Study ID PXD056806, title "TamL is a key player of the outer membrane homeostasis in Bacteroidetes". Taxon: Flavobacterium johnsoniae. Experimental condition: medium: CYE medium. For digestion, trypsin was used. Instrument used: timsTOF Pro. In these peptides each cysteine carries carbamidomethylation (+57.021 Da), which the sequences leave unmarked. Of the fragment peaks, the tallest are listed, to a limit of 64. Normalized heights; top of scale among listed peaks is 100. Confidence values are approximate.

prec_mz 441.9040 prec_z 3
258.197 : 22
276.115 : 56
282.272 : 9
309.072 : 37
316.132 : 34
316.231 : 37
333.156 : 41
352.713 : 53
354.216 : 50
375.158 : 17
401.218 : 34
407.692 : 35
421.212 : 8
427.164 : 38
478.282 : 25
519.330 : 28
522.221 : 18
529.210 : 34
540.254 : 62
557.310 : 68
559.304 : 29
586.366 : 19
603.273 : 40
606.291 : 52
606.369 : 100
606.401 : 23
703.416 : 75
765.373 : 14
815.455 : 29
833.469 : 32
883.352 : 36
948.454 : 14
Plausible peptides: {"TGVYAEPSMLKK": "fairly high"}
Calculated monoisotopic mass: 1322.6904 Da; Precursor mass error: -0.2 ppm; Matched intensity: 30%; Backbone bonds with an ion: 4 of 11; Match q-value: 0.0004; Residues whose order the peaks leave open: T1-Y4, A5-E6, M9-K12
Matched peaks:
258.197 : 22 = ?
276.115 : 56 = ?
282.272 : 9 = ?
309.072 : 37 = ?
316.132 : 34 = int(PSM)
316.231 : 37 = ?
333.156 : 41 = ?
352.713 : 53 = ?
354.216 : 50 = ?
375.158 : 17 = ?
401.218 : 34 = ?
407.692 : 35 = ?
421.212 : 8 = b4
427.164 : 38 = ?
478.282 : 25 = ?
519.330 : 28 = y4
522.221 : 18 = ?
529.210 : 34 = ?
540.254 : 62 = ?
557.310 : 68 = int(PSMLK)
559.304 : 29 = ?
586.366 : 19 = ?
603.273 : 40 = b6-H2O
606.291 : 52 = ?
606.369 : 100 = y5
606.401 : 23 = ?
703.416 : 75 = y6
765.373 : 14 = ?
815.455 : 29 = ?
833.469 : 32 = ?
883.352 : 36 = ?
948.454 : 14 = ?